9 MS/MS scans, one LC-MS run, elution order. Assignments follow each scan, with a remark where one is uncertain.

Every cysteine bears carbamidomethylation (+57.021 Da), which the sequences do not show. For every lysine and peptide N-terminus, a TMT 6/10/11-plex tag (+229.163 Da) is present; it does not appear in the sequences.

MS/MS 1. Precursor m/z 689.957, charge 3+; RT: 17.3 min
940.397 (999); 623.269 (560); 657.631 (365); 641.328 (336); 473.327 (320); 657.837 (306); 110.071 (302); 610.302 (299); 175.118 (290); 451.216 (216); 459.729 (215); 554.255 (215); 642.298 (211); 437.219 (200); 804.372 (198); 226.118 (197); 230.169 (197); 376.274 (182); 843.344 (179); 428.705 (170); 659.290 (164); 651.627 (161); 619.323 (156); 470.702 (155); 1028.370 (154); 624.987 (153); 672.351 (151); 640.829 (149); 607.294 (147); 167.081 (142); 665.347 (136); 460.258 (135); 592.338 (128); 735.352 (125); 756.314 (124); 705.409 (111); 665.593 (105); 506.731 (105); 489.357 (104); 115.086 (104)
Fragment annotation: y_8 = 940.40 | y_1 = 175.12 | y_4 = 554.26 | b_5-H3PO4 = 804.37 | tag ion = 230.17 | y_7 = 843.34 | y_8^2+ = 470.70 | b_3 = 607.29 | b_2 = 460.26 | b_4 = 735.35 | y_6 = 756.31
Peptide matches:
1) TEM(ox)QS(ph)PQPSSDYSER selected as M+1 - 98%
Order not fixed by the main ion series: T1-E2, S5-Q7, S10-D11, Y12-E14

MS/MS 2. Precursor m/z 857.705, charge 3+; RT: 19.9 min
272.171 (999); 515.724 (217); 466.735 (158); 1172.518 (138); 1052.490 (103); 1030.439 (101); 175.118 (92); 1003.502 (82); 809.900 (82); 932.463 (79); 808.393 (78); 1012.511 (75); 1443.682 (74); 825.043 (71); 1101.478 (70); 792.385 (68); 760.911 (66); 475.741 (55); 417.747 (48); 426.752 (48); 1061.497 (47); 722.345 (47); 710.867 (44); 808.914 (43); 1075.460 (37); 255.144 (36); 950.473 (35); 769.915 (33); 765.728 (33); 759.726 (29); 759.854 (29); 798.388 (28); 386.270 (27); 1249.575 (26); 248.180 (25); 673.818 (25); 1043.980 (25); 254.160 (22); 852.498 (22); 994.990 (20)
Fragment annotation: y_2 = 272.17 | b_6-H3PO4^2+ = 515.72 | b_6-H3PO4 = 1030.44 | y_1 = 175.12 | y_13 = 1443.68 | p-H3PO4^3+ = 825.04 | b_17-H3PO4^2+ = 1101.48 | y_13^2+ = 722.35 | y_2-NH3 = 255.14 | b_1 = 386.27 | y_11 = 1249.58 | y_12^2+ = 673.82 | y_2-H2O = 254.16
Peptide matches:
1) RS(ph)RS(ph)AT(ph)PPPSYVTNSNDPR - 90%
Order not fixed by the main ion series: S2-T6, P9-D17

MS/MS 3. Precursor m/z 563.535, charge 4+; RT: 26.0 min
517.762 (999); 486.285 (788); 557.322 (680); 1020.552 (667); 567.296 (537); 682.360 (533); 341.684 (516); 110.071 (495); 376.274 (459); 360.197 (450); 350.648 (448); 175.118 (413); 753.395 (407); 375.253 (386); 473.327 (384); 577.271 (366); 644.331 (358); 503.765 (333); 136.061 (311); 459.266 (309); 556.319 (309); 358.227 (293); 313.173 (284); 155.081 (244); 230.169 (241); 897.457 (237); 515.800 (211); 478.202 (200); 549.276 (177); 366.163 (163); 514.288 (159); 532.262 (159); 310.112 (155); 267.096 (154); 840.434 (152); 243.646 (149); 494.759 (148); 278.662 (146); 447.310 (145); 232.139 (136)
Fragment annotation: b_8^2+ = 517.76 | b_2 = 486.29 | b_3 = 557.32 | y_11-H3PO4 = 1020.55 | b_9^2+ = 567.30 | y_7-H3PO4 = 682.36 | y_7-H3PO4^2+ = 341.68 | Imm-H = 110.07 | y_3 = 360.20 | y_1 = 175.12 | y_8-H3PO4 = 753.40 | PAN(deam)GHV internal = 577.27 | b_11^2+ = 644.33 | y_4 = 459.27 | y_5 = 556.32 | b_1 = 358.23 | y_6-H3PO4^2+ = 313.17 | PG internal = 155.08 | tag ion = 230.17 | b_7 = 897.46 | PAN(deam)GH internal = 478.20 | N(deam)GH internal = 310.11 | b_6 = 840.43 | y_5^2+ = 278.66 | y_2 = 232.14
Peptide matches:
1) QQAPAN(deam)GHVPGIAGS(ph)PVQGR - 90%
Order not fixed by the main ion series: P4-N6, P10-G11, I12-S15

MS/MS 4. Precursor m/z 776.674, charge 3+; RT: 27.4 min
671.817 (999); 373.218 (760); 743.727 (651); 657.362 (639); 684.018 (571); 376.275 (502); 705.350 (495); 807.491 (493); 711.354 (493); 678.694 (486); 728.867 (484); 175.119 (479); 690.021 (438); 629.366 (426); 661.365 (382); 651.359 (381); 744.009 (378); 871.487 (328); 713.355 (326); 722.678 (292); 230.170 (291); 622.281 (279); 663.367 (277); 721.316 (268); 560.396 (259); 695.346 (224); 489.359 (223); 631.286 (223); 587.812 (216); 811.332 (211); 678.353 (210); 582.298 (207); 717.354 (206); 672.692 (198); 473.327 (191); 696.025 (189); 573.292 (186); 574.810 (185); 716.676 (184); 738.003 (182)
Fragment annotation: y_3 = 373.22 | y_1 = 175.12 | p-H3PO4^3+ = 744.01 | b_6-H3PO4 = 871.49 | y_7-H3PO4 = 713.36 | tag ion = 230.17 | y_11-H3PO4^2+ = 631.29 | y_7 = 811.33
Peptide matches:
1) M(ox)LQAIS(ph)PRQS(ph)PSSS(ph)PTR - 55%
2) M(ox)LQAIS(ph)PRQS(ph)PSS(ph)SPTR - 5%
3) M(ox)LQAIS(ph)PRQS(ph)PS(ph)SSPTR - 5%

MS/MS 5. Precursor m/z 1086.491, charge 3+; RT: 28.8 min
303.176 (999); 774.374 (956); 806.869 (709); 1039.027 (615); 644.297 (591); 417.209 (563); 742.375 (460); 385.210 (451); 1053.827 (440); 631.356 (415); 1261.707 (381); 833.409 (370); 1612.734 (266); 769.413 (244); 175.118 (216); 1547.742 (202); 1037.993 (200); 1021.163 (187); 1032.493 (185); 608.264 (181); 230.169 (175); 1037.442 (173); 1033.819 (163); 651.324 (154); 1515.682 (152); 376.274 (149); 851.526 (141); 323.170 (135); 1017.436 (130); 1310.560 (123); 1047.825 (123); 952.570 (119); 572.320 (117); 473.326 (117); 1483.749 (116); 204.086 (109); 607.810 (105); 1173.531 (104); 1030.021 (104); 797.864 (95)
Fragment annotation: y_2 = 303.18 | b_13-H3PO4^2+ = 774.37 | y_15^2+ = 806.87 | y_5 = 644.30 | b_5^2+ = 417.21 | p-H3PO4^3+ = 1053.83 | b_5 = 833.41 | y_15 = 1612.73 | b_5-CH4SO = 769.41 | y_1 = 175.12 | b_13-H3PO4 = 1547.74 | tag ion = 230.17 | y_14 = 1515.68 | y_8 = 1017.44 | b_10^2+ = 607.81 | y_10 = 1173.53 | y_15-H2O^2+ = 797.86
Peptide matches:
1) RGQM(ox)N(deam)GAGPVS(ph)YTPPSGTGVCNVPEDQR - 90%
Order not fixed by the main ion series: R1-N5, G6-V10, S11-T13, P15-T18, G19-V20, C21-V23, P24-D26

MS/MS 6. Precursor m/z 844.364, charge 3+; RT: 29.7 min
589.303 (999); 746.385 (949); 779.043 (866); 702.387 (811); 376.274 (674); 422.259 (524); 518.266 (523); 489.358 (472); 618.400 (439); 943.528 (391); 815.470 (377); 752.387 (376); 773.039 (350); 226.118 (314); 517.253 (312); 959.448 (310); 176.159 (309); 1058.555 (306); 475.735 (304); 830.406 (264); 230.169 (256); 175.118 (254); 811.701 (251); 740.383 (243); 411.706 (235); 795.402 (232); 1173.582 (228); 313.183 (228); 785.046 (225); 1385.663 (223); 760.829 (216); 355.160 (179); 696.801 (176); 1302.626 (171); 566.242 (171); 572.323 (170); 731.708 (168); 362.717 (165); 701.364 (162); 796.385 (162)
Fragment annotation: y_6 = 589.30 | y_7 = 702.39 | y_5 = 518.27 | y_9 = 943.53 | y_8 = 815.47 | y_10 = 1058.56 | b_6-H3PO4^2+ = 475.74 | tag ion = 230.17 | y_1 = 175.12 | p-H3PO4^3+ = 811.70 | b_5-H3PO4^2+ = 411.71 | y_11 = 1173.58 | y_13-H3PO4 = 1385.66 | y_12 = 1302.63 | b_7-H3PO4^2+ = 566.24
Peptide matches:
1) S(ph)RTS(ph)VQT(ph)EDDQLIAGQSAR - 45%
2) SRT(ph)S(ph)VQT(ph)EDDQLIAGQSAR - 25%
3) S(ph)RT(ph)SVQT(ph)EDDQLIAGQSAR - 25%

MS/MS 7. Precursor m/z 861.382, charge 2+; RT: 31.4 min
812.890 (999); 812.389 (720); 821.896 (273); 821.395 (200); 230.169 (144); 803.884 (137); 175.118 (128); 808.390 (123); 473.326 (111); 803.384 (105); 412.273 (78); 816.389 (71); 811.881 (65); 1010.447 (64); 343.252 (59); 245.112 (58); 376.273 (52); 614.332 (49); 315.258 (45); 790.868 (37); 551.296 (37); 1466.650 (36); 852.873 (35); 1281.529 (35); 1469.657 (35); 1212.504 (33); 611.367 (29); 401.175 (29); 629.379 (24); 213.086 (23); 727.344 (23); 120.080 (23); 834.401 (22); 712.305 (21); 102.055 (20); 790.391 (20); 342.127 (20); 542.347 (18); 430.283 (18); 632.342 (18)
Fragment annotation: p-H3PO4^2+ iso1 = 812.89 | p-H3PO4^2+ = 812.39 | tag ion = 230.17 | y_1 = 175.12 | y_7 = 808.39 | b_2-H3PO4 = 412.27 | b_6-H3PO4 = 816.39 | y_9 = 1010.45 | b_1 = 343.25 | b_4-H3PO4 = 614.33 | a_1 = 315.26 | y_12-H3PO4 = 1281.53 | y_11 = 1212.50 | y_3-NH3 = 401.18 | Imm-F = 120.08 | b_4 = 712.31 | Imm-E = 102.06
Peptide matches:
1) LS(ph)SDSDFSGVNER - 75%
2) LSS(ph)DSDFSGVNER - 15%

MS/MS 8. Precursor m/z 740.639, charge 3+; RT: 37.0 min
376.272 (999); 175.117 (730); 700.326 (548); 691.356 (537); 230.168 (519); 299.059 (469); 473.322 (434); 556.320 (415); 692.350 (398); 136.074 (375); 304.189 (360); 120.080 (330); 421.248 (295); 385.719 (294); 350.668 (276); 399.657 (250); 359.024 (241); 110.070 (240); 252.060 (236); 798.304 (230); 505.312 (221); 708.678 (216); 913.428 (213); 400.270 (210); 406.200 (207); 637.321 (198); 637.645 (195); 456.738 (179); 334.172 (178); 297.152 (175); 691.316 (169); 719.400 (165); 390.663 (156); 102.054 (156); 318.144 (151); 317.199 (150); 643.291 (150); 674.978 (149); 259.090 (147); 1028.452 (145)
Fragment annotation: y_1 = 175.12 | y_8-H3PO4 = 700.33 | tag ion = 230.17 | b_4-H3PO4 = 556.32 | Imm-Y = 136.07 | y_8-H3PO4^2+ = 350.67 | y_8^2+ = 399.66 | y_8 = 798.30 | b_2 = 400.27 | y_4 = 406.20 | b_7 = 1028.45
Peptide matches:
1) GISS(ph)PYNLS(ph)NPGS(ph)ASGSR - 60%
2) GIS(ph)SPYNLS(ph)NPGS(ph)ASGSR - 10%

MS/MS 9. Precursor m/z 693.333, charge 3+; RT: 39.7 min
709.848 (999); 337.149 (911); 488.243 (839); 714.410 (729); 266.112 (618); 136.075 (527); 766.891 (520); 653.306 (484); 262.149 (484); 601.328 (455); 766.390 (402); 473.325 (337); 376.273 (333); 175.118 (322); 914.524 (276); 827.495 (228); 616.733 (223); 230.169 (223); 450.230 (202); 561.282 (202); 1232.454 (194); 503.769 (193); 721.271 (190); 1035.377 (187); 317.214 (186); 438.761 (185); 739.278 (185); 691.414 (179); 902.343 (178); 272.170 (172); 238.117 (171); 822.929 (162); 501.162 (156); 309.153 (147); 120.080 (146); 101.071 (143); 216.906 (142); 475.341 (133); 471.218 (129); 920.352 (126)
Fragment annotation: y_4 = 488.24 | y_6 = 714.41 | Imm-Y = 136.08 | y_2 = 262.15 | y_5 = 601.33 | y_1 = 175.12 | y_8 = 914.52 | y_7 = 827.50 | tag ion = 230.17 | b_9-H2O = 1232.45 | b_7 = 1035.38 | b_5-H2O = 739.28 | b_6-H2O = 902.34 | Imm-Q = 101.07 | y_4-NH3 = 471.22 | b_6 = 920.35
Peptide matches:
1) SDGS(ph)TYDQSLLIPESR selected as M+1 - 40%
2) S(ph)DGSTYDQSLLIPESR selected as M+1 - 30%
3) SDGSTY(ph)DQSLLIPESR selected as M+1 - 25%

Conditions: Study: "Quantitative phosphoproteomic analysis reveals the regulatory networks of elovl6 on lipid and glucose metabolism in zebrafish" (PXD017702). The sample comes from Danio rerio. Sample conditions: material: liver; extract: IMAC phosphopeptide enrichment; tmt mix: wild type and elovl6 knockout livers. Proteolysis was carried out with trypsin. For these measurements the instrument was Q Exactive Plus and fragmentation was done by HCD.